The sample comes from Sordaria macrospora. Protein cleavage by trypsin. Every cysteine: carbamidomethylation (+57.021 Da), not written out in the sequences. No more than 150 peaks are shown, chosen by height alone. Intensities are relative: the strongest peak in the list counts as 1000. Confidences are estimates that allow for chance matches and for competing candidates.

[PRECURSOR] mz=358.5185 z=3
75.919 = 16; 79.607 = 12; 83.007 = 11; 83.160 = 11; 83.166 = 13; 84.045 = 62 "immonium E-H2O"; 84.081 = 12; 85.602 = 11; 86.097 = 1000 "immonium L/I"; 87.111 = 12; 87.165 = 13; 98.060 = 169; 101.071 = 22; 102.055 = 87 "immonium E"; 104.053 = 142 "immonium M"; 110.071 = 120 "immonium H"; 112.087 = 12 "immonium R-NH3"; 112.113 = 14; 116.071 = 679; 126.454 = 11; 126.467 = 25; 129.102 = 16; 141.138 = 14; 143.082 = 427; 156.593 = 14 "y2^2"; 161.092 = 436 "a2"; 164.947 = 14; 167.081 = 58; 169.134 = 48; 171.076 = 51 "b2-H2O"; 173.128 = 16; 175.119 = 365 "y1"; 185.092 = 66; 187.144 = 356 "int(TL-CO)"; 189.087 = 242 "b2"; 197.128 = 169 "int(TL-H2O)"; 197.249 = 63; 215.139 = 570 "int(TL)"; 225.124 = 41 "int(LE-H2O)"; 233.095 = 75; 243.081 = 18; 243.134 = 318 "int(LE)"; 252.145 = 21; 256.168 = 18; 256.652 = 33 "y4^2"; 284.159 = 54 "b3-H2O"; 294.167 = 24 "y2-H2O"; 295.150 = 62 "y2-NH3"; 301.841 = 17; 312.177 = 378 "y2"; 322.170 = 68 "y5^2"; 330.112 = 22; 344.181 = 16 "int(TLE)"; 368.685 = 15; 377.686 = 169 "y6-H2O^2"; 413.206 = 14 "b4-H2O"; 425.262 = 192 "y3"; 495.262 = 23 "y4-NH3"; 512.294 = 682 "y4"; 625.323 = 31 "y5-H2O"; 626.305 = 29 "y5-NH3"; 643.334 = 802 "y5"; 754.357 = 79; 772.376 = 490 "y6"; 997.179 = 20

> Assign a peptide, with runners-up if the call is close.
STLEMSLHR, secure

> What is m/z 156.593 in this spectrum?
mz=156.593; ion=y2^2; description=the last 2 residues (HR), charge 2+

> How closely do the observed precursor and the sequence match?
Calculation gives m/z 358.5185, hence an error of +0.1 ppm.

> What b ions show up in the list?
b2.